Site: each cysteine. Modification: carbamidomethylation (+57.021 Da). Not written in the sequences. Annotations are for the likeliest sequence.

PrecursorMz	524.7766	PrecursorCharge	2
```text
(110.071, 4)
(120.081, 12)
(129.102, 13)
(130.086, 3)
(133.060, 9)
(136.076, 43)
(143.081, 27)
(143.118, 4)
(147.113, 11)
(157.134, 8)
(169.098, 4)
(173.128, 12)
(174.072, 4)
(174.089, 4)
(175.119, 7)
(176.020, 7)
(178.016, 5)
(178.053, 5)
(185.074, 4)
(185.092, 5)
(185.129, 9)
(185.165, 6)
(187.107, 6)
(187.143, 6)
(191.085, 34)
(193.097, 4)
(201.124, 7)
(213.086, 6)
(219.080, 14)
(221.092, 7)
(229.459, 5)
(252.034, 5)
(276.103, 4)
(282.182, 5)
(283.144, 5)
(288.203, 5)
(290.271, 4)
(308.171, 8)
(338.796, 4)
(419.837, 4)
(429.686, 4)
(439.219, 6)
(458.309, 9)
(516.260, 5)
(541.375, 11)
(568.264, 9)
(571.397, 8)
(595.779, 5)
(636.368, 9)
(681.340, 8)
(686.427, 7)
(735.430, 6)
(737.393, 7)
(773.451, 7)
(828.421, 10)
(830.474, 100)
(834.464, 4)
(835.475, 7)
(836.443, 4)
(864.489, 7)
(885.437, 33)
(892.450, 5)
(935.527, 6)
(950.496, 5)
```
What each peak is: y1 175.119 | a2 191.085 | b2 219.080 | b3 276.103 | y2 288.203 | y4 458.309 | prec-NH3(2+) 516.260 | y5 571.397 | y6 686.427 | y7 773.451 | y8 830.474
Interpretation: SMGSDIAVLR
How sure: 0.99
Alternatives: nothing close
Elemental formula: C43H77N13O15S
Monoisotopic mass: 1047.5383 Da
Share of listed intensity explained: 32%
Backbone bonds with an ion: 7 of 9
Protein: Cyclic AMP-dependent transcription factor ATF-6 alpha (Atf6, F6VAN0)
Order not shown by the fragments: S1-M2, A7-V8

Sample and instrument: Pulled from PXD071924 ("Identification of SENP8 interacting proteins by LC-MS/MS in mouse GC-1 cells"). Species: Mus musculus. Sample conditions: strain: GC-1 spermatogonial cell line; material: cell lysate; extract: anti-Flag immunoprecipitation, in-gel digest. The protease here was trypsin. For these measurements the instrument was Orbitrap Fusion Lumos. Multiply charged fragments may be listed at their singly charged m/z, since the data were charge-deconvoluted.